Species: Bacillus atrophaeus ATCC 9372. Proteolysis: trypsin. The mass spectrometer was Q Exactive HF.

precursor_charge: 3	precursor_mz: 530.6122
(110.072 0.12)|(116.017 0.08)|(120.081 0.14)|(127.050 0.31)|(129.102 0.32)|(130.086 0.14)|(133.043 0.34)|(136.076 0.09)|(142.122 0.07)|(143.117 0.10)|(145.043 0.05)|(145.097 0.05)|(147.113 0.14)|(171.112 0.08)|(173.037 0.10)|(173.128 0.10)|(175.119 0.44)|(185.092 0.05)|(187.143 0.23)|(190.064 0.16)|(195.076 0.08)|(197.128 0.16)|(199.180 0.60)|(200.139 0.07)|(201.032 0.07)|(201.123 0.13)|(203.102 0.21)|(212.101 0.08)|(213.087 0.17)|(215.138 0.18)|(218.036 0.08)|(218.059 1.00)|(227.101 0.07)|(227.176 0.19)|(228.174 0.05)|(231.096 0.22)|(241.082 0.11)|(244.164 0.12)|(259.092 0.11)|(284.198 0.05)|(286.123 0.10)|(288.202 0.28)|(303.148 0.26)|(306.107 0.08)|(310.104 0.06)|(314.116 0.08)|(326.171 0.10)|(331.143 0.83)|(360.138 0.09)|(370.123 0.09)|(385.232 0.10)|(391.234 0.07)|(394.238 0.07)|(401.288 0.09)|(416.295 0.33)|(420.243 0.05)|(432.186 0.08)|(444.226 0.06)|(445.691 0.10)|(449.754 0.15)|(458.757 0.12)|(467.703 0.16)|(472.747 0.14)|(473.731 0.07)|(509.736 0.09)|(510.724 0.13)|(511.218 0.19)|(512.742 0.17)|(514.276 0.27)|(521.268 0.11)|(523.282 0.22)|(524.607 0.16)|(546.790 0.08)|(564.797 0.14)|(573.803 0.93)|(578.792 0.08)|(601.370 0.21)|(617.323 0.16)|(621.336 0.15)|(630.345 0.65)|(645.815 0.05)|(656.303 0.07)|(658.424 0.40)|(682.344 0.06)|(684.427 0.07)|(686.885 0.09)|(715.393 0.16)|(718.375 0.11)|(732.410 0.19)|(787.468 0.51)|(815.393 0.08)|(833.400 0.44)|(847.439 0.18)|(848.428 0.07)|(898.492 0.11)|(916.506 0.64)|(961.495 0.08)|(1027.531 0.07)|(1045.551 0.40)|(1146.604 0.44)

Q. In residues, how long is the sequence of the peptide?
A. Length: 13 residues.

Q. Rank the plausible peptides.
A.
  C(cam)GILTEEEELKIR (0.99)

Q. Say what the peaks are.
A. 133.043 a(1), 143.117 internal-GI-CO, 171.112 internal-GI, 175.119 y(1), 187.143 internal-LT-CO, 190.064 a(2), 197.128 internal-LT-H2O, 199.180 internal-IL-CO, 200.139 y(3)-NH3(2+), 203.102 internal-TE-CO, 213.087 internal-TE-H2O, 215.138 internal-LT, 218.059 b(2), 227.176 internal-IL, 231.096 internal-TE, 241.082 internal-EE-H2O, 259.092 internal-EE, 284.198 internal-GIL, 288.202 y(2), 303.148 a(3), 331.143 b(3), 360.138 internal-TEE, 385.232 y(6)-H2O(2+), 394.238 y(6)(2+), 416.295 y(3), 444.226 b(4), 449.754 y(7)-H2O(2+), 458.757 y(7)(2+), 514.276 y(8)-H2O(2+), 523.282 y(8)(2+), 524.607 precursor-H2O(3+), 564.797 y(9)-H2O(2+), 573.803 y(9)(2+), 621.336 y(10)-H2O(2+), 630.345 y(10)(2+), 656.303 b(6)-H2O, 658.424 y(5), 686.885 y(11)(2+), 715.393 y(12)(2+), 787.468 y(6), 898.492 y(7)-H2O, 916.506 y(7), 1027.531 y(8)-H2O, 1045.551 y(8), 1146.604 y(9)